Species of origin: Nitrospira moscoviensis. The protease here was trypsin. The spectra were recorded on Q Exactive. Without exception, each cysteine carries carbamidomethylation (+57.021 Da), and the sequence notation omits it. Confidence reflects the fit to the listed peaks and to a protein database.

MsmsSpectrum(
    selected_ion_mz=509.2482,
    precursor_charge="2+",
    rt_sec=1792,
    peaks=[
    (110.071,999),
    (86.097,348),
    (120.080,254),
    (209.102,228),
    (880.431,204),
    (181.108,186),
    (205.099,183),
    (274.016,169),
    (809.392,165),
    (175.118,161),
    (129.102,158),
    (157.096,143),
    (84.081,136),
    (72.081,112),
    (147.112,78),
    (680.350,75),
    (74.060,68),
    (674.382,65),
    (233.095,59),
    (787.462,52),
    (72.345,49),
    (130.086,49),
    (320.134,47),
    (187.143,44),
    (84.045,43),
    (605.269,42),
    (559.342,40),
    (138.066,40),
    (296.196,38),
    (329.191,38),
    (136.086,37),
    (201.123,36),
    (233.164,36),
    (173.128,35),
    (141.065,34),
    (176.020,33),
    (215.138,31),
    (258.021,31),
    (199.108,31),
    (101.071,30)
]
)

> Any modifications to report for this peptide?
No reportable modification.

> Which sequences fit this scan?
HAEMNFLR
P(correct): 0.99

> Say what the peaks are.
84.045 Imm-E-H2O
86.097 Imm-L/I
110.071 Imm-H
120.080 Imm-F
175.118 y1
181.108 a2
209.102 b2
320.134 b3-H2O
680.350 y5
809.392 y6
880.431 y7